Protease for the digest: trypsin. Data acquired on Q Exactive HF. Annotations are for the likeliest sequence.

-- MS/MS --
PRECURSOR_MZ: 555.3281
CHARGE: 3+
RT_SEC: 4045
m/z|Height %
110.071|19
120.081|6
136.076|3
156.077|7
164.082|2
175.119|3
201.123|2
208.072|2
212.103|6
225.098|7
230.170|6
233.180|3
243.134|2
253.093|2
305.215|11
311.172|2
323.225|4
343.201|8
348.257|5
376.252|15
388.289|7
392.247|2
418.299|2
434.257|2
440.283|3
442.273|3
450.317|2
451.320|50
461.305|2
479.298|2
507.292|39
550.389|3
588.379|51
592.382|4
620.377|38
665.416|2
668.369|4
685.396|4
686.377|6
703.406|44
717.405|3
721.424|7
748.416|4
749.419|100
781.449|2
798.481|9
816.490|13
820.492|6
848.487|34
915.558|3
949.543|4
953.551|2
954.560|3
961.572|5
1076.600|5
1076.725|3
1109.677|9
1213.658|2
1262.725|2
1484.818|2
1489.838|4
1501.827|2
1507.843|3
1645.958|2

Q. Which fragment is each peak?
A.
| m/z | ion |
|---|---|
| 110.071 | immonium H |
| 225.098 | internal-N[Deamidated]H-28 |
| 243.134 | internal-IE |
| 253.093 | internal-N[Deamidated]H |
| 305.215 | tag ion |
| 348.257 | a1 |
| 376.252 | b1 |
| 451.320 | y1 |
| 479.298 | a2 |
| 507.292 | b2 |
| 588.379 | y2 |
| 592.382 | a3 |
| 620.377 | b3 |
| 685.396 | y3-18 |
| 686.377 | y3-17 |
| 703.406 | y3 |
| 721.424 | a4 |
| 749.419 | b4 |
| 798.481 | y4-18 |
| 816.490 | y4 |
| 820.492 | a5 |
| 848.487 | b5 |
| 915.558 | y5 |
| 961.572 | b6 |
| 1076.600 | b7 |
| 1213.658 | b8 |

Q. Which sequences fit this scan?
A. [TMTpro]-AMIEVIN[Deamidated]HK[TMTpro]
Posterior probability: 99%

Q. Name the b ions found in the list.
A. b1, b2, b3, b4, b5, b6, b7 and b8.

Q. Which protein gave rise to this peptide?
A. Tripeptidyl-peptidase 2 (Tpp2, Q64560), residues 313 to 321.

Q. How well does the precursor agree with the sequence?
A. We calculate m/z 555.3281, so the error is 0.0 ppm.

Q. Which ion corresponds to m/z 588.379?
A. The peak at m/z 588.379 comes from y2, that is, the last 2 residues (HK), charge 1+.